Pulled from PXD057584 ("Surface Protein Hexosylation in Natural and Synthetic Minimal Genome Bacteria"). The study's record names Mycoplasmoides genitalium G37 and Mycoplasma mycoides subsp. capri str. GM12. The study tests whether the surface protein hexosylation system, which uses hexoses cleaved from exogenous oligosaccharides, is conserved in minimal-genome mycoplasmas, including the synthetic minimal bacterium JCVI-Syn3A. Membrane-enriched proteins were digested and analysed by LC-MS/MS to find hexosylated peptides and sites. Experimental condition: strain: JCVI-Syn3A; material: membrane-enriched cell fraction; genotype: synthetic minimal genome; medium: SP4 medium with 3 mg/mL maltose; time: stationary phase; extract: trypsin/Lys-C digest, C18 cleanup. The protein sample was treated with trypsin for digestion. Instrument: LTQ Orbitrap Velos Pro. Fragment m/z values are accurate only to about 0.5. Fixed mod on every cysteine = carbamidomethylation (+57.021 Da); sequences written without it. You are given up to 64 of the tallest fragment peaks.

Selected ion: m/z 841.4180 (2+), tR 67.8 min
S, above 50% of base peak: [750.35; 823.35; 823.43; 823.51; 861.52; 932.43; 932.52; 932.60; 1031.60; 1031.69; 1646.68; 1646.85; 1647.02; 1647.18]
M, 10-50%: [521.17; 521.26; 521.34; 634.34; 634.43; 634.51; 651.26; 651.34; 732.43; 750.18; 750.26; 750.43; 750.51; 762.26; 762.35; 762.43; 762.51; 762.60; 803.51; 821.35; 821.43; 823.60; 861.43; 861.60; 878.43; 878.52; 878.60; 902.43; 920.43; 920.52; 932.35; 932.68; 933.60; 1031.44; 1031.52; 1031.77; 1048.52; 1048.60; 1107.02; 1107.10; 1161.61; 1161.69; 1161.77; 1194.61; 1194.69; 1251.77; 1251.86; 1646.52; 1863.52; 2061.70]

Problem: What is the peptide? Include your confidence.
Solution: IDSDGYVAVQLGTTDK
Estimated confidence: confident

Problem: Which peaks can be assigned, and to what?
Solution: y5 at 521.26; y6 at 634.43; y7 at 762.35; y8 at 861.52; y9 at 932.52; y10 at 1031.60; y11 at 1194.69; y12 at 1251.86; b6 at 651.34; b7 at 750.35; b8 at 821.43; b9 at 920.52; b10 at 1048.52; b11 at 1161.69; b7-H2O at 732.43; b8-H2O at 803.51; b9-H2O at 902.43

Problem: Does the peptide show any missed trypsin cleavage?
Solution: Zero missed sites.

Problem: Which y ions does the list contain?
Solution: y5, y6, y7, y8, y9, y10, y11 and y12.